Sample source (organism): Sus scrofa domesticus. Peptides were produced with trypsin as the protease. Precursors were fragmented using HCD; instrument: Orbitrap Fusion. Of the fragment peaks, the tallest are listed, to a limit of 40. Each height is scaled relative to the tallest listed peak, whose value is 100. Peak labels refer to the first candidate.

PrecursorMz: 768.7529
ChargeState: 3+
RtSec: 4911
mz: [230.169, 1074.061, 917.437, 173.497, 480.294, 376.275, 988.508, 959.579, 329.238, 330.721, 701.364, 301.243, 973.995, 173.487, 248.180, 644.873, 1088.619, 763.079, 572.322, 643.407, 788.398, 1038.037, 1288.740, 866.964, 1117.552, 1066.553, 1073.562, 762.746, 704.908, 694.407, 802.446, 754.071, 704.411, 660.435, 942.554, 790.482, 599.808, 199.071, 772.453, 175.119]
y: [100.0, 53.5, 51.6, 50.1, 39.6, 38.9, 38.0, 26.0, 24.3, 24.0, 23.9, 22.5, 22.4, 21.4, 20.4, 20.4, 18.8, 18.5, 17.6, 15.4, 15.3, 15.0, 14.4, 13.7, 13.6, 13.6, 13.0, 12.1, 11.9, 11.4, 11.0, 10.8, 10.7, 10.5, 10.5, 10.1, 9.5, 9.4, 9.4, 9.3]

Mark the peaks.
ion	m/z
y1	376.28
y4	660.44
y4++	330.72
y7	959.58
y7++	480.29
y8	1088.62
y10	1288.74
y10++	644.87
y11++	694.41
y13++	802.45
y14++	866.96
y17++	988.51
b1	329.24
b4	572.32
b5	701.36
b6	788.40
b7	917.44
b9	1117.55
y4-NH3	643.41
y5-NH3	772.45
y7-NH3	942.55
a1	301.24
precursor-H2O+++	762.75
precursor-NH3+++	763.08
tag ion	230.17

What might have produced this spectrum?
[TMT6plex]-VGGEESEVTVEGLEAGRK[TMT6plex]
Probability: 99%